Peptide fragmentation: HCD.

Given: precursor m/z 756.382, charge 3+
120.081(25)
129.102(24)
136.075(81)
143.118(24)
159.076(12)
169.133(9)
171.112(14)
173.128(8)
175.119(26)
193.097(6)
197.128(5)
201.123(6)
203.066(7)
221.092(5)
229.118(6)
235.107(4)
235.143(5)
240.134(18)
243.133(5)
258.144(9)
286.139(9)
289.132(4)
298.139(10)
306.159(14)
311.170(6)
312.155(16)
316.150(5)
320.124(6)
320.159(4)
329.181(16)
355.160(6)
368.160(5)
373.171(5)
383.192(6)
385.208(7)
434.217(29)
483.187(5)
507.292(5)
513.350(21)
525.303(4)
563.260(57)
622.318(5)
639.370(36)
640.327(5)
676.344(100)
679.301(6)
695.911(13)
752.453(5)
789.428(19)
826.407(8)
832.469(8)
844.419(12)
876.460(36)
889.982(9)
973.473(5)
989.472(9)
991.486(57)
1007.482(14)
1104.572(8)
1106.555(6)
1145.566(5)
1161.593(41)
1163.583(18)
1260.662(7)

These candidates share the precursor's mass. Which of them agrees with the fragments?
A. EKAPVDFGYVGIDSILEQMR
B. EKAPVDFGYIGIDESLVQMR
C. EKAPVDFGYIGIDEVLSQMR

Selected: A, EKAPVDFGYVGIDSILEQMR. Ion types: b and y; matched: 19 for A, 10 for B and 10 for C.

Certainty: firm, 99%
Explained peaks: 175.119 y1; 306.159 y2; 434.217 y3; 563.260 y4; 676.344 y5; 789.428 y6; 876.460 y7; 991.486 y8; 1104.572 y9; 1161.593 y10; 1260.662 y11; 258.144 b2; 329.181 b3; 525.303 b5; 640.327 b6; 844.419 b8; 1007.482 b9; 1106.555 b10; 1163.583 b11; 289.132 y2-NH3; 973.473 y8-H2O; 240.134 b2-H2O; 311.170 b3-H2O; 312.155 b3-NH3; 507.292 b5-H2O; 622.318 b6-H2O; 826.407 b8-H2O; 989.472 b9-H2O; 1145.566 b11-H2O; 143.118 int. GI-CO; 169.133 int. PV-CO; 171.112 int. GI; 173.128 int. SI-CO; 193.097 int. GY-CO; 197.128 int. PV; 201.123 int. SI; 203.066 int. DS; 221.092 int. GY; 229.118 int. ID; 243.133 int. LE; 286.139 int. GID; 298.139 int. IDS-H2O; 316.150 int. IDS; 320.124 int. DFG; 320.159 int. GYV; 368.160 int. FGY; 373.171 int. GIDS; 383.192 int. APVD; 385.208 int. VGID; 483.187 int. DFGY; 120.081 imm(F); 136.075 imm(Y)